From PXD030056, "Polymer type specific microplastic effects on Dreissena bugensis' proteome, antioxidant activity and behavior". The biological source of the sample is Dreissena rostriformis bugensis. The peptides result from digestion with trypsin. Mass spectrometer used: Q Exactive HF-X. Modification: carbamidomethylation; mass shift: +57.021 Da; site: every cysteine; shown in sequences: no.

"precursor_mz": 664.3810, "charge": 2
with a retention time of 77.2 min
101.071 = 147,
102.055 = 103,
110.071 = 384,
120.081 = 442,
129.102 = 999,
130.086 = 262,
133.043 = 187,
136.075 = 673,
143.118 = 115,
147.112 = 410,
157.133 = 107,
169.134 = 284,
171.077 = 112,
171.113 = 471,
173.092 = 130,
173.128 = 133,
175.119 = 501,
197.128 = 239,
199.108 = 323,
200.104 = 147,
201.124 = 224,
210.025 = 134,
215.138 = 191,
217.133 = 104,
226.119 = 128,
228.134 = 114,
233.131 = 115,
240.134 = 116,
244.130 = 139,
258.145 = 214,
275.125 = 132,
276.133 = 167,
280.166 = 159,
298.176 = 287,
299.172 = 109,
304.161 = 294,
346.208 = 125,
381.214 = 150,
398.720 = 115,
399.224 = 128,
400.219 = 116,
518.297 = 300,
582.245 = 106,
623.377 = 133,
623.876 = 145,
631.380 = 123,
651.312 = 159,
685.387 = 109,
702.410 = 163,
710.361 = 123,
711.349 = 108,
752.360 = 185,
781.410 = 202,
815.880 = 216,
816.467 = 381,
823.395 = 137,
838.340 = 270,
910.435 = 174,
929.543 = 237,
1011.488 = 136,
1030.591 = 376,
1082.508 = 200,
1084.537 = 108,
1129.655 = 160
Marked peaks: y(1) = 147.112 | y(3) = 346.208 | y(5) = 518.297 | y(6) = 631.380 | y(7) = 702.410 | y(9) = 929.543 | y(10) = 1030.591 | y(11) = 1129.655 | b(2) = 199.108 | b(3) = 298.176 | b(4) = 399.224 | y(1)-H2O = 129.102 | y(1)-NH3 = 130.086 | y(2)-NH3 = 258.145 | y(4)-NH3 = 400.219 | y(7)-NH3 = 685.387 | b(3)-H2O = 280.166 | b(4)-H2O = 381.214 | a(2) = 171.113 | int TAA-H2O = 226.119 | int TAA = 244.130 | int LNA = 299.172 | immonium Q = 101.071
Likeliest peptide: TPVTLNAITAAQK
Probability: 99%
Mods: none
Calculated monoisotopic mass: 1326.7507 Da
Cleavages seen: 8 of 12
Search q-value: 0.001
Source protein: Electron transfer flavoprotein alpha/beta-subunit N-terminal domain-containing protein (DPMN_110418, A0A9D4KCJ6)
Position in protein: 47-59
Peptide ends: one end was not made by the enzyme